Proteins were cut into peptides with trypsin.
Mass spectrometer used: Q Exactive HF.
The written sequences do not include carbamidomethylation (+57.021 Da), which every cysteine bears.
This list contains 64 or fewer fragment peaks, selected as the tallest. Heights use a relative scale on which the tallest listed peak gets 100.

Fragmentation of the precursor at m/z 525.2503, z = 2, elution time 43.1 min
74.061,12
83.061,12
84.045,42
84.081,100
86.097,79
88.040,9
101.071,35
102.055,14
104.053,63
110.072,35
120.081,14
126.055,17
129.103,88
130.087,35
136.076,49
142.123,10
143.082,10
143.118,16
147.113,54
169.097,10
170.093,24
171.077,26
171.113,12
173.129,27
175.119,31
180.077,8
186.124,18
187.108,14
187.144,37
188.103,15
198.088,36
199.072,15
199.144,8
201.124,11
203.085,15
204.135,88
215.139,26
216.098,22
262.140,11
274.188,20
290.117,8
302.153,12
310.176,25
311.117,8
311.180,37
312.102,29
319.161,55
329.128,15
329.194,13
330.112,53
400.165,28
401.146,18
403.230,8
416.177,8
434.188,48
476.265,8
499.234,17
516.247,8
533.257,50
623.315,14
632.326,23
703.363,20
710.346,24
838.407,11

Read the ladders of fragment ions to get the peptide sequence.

The precursor ion (m/z 525.2503, charge 2+) has a neutral mass of 1048.486 Da.

From the C-terminus, the y series, with water plus one proton (19.018) as its origin:
y1 147.113: +128.095 = K
y2 204.135: +57.022 = G
y3 319.161: +115.026 = D
y4 434.188: +115.027 = D
y5 533.257: +99.069 = V
y6 632.326: +99.069 = V
y7 703.363: +71.037 = A
From the last y ion to the whole peptide (MH+): 346.13 = a gap of unknown composition

Sequence with mass gaps: [346.13 Da]AVVDDGK.

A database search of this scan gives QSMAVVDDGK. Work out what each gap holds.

The gap of 346.13 is QSM, calculated 346.131.
The peptide's calculated mass is 1048.486 Da.

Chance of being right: 99%
Ions assigned:
imm(Q-NH3)	84.045
imm(K-NH3)	84.081
imm(D)	88.040
a1	101.071
imm(M)	104.053
y1-H2O	129.103
y1-NH3	130.087
int AV-CO	143.118
y1	147.113
int AV	171.113
y2-H2O	186.124
y2-NH3	187.108
a2	188.103
b2-H2O	198.088
b2-NH3	199.072
int VV	199.144
int MA	203.085
y2	204.135
b2	216.098
int SMA	290.117
int MAV	302.153
y3	319.161
b3-H2O	329.128
b3-NH3	330.112
b4-H2O	400.165
b4-NH3	401.146
y4-H2O	416.177
y4	434.188
b5-H2O	499.234
parent-H2O^2	516.247
y5	533.257
y6	632.326
y7	703.363